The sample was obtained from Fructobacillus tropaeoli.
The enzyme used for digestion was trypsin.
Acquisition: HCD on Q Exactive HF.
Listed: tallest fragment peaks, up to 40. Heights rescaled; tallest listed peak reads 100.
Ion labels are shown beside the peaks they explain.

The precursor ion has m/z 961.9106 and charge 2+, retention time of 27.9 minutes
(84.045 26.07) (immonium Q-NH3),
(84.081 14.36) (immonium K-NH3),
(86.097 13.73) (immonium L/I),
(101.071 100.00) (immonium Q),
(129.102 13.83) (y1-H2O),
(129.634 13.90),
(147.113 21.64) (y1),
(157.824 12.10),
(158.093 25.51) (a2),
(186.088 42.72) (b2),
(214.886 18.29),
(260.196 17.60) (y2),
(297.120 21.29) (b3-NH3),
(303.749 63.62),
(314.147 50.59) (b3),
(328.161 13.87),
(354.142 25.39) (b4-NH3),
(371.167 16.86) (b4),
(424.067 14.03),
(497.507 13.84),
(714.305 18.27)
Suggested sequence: NAQGQGYGGGDNDADQDLK (highly likely, 90%)
Modified residues: none
Chemical formula: C76H115N25O34
Calculated mass: 1921.8038 Da
Share of listed intensity explained: 70%
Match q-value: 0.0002
From protein: Arabinogalactan endo-beta-1,4-galactanase (R53137_KAKDMLNK_00482, A0ABN9YN89)
Location: 674-692